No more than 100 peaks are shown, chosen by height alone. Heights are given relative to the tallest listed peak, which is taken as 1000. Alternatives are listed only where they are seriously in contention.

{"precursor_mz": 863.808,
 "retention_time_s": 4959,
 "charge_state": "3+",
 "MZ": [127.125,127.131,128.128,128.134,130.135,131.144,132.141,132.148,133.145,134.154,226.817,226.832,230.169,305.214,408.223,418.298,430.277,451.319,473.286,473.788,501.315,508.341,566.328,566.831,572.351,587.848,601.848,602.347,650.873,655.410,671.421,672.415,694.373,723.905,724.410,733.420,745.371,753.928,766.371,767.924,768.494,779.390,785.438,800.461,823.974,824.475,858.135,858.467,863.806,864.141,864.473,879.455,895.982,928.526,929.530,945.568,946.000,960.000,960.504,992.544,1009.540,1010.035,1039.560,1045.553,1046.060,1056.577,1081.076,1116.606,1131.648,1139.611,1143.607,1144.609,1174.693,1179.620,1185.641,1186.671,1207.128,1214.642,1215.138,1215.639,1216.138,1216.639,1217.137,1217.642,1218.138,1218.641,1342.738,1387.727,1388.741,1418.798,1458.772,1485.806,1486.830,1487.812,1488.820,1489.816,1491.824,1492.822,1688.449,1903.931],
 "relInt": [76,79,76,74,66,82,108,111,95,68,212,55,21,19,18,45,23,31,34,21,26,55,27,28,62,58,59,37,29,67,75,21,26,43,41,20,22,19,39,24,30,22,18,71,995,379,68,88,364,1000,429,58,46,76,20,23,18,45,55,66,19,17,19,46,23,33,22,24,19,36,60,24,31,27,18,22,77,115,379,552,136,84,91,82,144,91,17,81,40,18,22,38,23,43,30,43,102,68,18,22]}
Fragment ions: 127.125 tag reporter, 127.131 tag reporter, 128.128 tag reporter, 128.134 tag reporter, 130.135 tag reporter, 131.144 tag reporter, 132.141 tag reporter, 132.148 tag reporter, 133.145 tag reporter, 134.154 tag reporter, 305.214 whole tag, 418.298 b1, 430.277 y4, 473.286 b5²⁺, 473.788 b5²⁺+i, 501.315 y5, 566.328 b6²⁺, 566.831 b6²⁺+i, 572.351 y6, 601.848 b7²⁺, 602.347 b7²⁺+i, 671.421 y7, 694.373 y13²⁺, 723.905 b9²⁺, 724.410 b9²⁺+i, 800.461 y8, 858.135 p-NH3³⁺, 858.467 p-NH3³⁺+i, 863.806 p³⁺, 864.141 p³⁺+i, 864.473 p³⁺+2i, 928.526 y9, 929.530 y9+i, 945.568 b5, 960.000 b13²⁺, 960.504 b13²⁺+i, 1009.540 b14²⁺, 1010.035 b14²⁺+i, 1039.560 y10-NH3, 1056.577 y10, 1131.648 b6, 1143.607 y11, 1144.609 y11+i, 1387.727 y13, 1388.741 y13+i, 1458.772 y14
First choice: (+304.21)-IIREEWAPFSQQEVAAAIAR - almost certain, 99%
PTMs: a TMTpro tag on the N-terminus | Calculated monoisotopic mass: 2588.4036 Da | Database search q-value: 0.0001 | Source protein: Uncharacterized conserved (Bd1075, Q6MNZ7) | Precursor neutral mass: 2588.402 Da | Residues the ladder does not order: I2-E5, P8-F9, A17-R20

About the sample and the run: This one is from Bdellovibrio bacteriovorus HD100. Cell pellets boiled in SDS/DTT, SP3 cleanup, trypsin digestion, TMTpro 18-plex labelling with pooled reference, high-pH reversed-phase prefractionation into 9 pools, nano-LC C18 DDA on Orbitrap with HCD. Experimental condition: strain: HD100 and K-12 MG1655; material: cell pellet; genotype: wild type; medium: Ca/HEPES buffer. Proteolytic enzyme: trypsin. The measurements were made on Orbitrap Fusion Lumos.